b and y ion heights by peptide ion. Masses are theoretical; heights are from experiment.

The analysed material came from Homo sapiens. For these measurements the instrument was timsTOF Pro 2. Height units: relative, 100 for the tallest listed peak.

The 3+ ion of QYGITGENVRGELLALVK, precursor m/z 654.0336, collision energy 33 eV
246.181 22 y(2)+
292.129 24 b(2)+
349.151 27 b(3)+
359.265 44 y(3)+
430.302 27 y(4)+
499.821 13 y(9)++
606.377 20 y(11)++
656.471 26 y(6)+
670.898 15 y(12)++
699.409 47 y(13)++
709.357 30 b(13)++
749.933 100 y(14)++
785.513 40 y(7)+
801.418 33 b(15)++
834.986 44 y(16)++
842.535 8 y(8)+
916.517 21 y(17)++
1397.811 22 y(13)+

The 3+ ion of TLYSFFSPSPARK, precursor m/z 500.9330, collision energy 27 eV
328.198 65 y(6)++
374.251 54 y(3)+
378.202 45 b(3)+
465.234 18 b(4)+
471.304 24 y(4)+
558.336 25 y(5)+
562.298 26 y(10)++
612.303 30 b(5)+
643.830 100 y(11)++
655.389 39 y(6)+
700.372 16 y(12)++
742.421 57 y(7)+
759.371 33 b(6)+
889.489 13 y(8)+
1036.557 3 y(9)+

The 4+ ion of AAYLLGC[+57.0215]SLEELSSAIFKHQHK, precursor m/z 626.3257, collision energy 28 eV
306.145 12 b(3)+
419.229 29 b(4)+
532.313 34 b(5)+
548.307 46 y(9)++
589.334 21 b(6)+
591.823 28 y(10)++
648.365 100 y(11)++
677.384 21 y(5)+
712.886 20 y(12)++
749.365 39 b(7)+
777.407 35 y(13)++
824.453 17 y(6)+
833.949 9 y(14)++
836.397 35 b(8)+
877.465 23 y(15)++
949.481 21 b(9)+
957.481 3 y(16)++
985.991 24 y(17)++
1042.533 8 y(18)++
1078.524 7 b(10)+
1207.566 18 b(11)+

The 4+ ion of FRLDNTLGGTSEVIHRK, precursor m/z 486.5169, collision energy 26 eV
303.214 31 y(2)+
304.177 61 b(2)+
323.669 46 b(5)++
434.754 47 y(7)++
440.273 24 y(3)+
513.788 24 y(9)++
532.288 3 b(4)+
538.280 78 b(10)++
542.299 100 y(10)++
553.357 32 y(4)+
646.318 33 b(12)++
646.331 7 b(5)+
652.425 18 y(5)+
747.378 60 b(6)+
781.468 19 y(6)+
868.500 43 y(7)+
1075.553 22 b(10)+

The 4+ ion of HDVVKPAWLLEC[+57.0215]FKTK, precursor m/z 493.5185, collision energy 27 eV
253.093 67 b(2)+
352.162 48 b(3)+
376.255 39 y(3)+
451.230 45 b(4)+
467.251 52 b(8)++
523.324 38 y(4)+
523.793 100 b(9)++
579.325 58 b(5)+
580.335 37 b(10)++
612.826 74 y(9)++
683.354 35 y(5)+
696.871 65 y(11)++
747.415 33 b(7)+
798.406 63 b(13)++
812.397 64 y(6)+
925.481 50 y(7)+
1038.565 36 y(8)+
1046.578 24 b(9)+

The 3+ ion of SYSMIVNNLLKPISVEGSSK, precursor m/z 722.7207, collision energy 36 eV
251.103 16 b(2)+
338.135 21 b(3)+
378.198 32 y(4)+
469.175 44 b(4)+
507.241 2 y(5)+
516.290 25 y(10)++
572.832 28 y(11)++
582.259 14 b(5)+
606.309 25 y(6)+
681.328 16 b(6)+
686.396 5 y(13)++
693.341 12 y(7)+
737.410 22 b(13)++
743.417 25 y(14)++
792.951 38 y(15)++
795.371 20 b(7)+
806.425 16 y(8)+
830.461 30 b(15)++
849.493 45 y(16)++
903.478 25 y(9)+
909.413 12 b(8)+
915.014 35 y(17)++
923.493 70 b(17)++
958.530 100 y(18)++
1010.525 18 b(19)++
1022.498 10 b(9)+
1031.573 21 y(10)+
1040.061 20 y(19)++
1135.582 13 b(10)+
1144.657 18 y(11)+
1263.677 21 b(11)+
1360.729 19 b(12)+
1371.784 19 y(13)+

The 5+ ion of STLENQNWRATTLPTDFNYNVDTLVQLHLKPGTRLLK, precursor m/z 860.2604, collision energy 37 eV
431.214 12 b(4)+
545.257 40 b(5)+
565.273 29 b(9)++
581.875 52 y(10)++
638.417 63 y(11)++
651.315 63 b(11)++
673.315 60 b(6)+
687.451 67 y(6)+
751.980 82 y(13)++
758.381 37 b(13)++
784.504 36 y(7)+
787.358 35 b(7)+
808.522 100 y(14)++
857.431 53 b(15)++
859.046 82 y(15)++
914.945 37 b(16)++
916.559 64 y(16)++
966.094 24 y(17)++
988.479 38 b(17)++
1023.115 98 y(18)++
1025.683 30 y(9)+
1045.500 68 b(18)++
1104.647 41 y(19)++
1129.538 12 b(9)+
1161.668 40 y(20)++
1200.576 25 b(10)+
1391.766 40 y(24)++
1402.671 23 b(12)+
1403.885 23 y(12)+
1636.802 50 b(28)++